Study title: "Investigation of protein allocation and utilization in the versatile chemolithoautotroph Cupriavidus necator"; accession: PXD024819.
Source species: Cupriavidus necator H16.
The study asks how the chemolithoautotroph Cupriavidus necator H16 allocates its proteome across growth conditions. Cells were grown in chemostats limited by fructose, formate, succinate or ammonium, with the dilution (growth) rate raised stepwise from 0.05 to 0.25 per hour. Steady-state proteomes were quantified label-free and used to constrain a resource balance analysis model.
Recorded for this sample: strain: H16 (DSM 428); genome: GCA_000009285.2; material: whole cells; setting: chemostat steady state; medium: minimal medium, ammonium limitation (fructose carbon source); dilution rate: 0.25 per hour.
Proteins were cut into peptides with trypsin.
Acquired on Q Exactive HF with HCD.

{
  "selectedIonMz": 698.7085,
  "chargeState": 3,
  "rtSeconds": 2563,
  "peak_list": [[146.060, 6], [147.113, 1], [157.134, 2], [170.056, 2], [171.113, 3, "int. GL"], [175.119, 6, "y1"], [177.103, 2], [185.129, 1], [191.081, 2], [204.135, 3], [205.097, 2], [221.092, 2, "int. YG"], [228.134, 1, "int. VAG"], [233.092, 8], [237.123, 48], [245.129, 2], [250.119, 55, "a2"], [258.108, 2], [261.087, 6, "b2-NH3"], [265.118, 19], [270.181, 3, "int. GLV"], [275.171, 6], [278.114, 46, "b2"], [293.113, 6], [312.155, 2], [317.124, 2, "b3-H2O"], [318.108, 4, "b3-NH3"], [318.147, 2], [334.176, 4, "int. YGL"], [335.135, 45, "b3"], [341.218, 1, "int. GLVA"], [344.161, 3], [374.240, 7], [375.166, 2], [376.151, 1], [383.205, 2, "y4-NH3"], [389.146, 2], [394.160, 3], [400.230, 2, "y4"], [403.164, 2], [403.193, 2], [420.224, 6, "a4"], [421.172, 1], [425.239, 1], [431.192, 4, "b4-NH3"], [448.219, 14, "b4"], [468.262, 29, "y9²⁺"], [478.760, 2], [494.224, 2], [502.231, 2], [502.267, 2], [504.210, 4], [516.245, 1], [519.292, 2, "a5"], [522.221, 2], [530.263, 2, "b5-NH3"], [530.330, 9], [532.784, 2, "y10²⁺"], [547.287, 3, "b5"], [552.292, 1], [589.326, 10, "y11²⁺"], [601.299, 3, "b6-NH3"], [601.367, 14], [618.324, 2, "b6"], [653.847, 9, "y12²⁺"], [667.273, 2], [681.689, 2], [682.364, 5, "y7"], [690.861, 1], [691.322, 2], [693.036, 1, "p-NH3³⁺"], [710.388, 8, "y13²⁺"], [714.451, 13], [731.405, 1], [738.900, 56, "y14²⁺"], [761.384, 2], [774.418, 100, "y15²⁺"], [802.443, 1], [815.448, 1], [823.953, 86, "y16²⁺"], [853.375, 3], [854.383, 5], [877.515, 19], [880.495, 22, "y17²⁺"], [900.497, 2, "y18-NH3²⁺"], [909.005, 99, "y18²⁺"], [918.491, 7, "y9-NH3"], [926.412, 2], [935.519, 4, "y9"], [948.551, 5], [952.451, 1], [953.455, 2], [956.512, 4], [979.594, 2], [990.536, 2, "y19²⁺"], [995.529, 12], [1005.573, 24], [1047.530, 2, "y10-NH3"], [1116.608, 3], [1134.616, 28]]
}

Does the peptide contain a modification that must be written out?
Negative.

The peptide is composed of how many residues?
Its length is 20 residues.

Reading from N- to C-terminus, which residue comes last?
It is arginine (R).

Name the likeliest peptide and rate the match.
NYGLVAGIELEPRPGQPGAR (confidence 99%)

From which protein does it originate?
Aspartate aminotransferase family protein (aptA, Q0KEZ8), residues 374 to 393.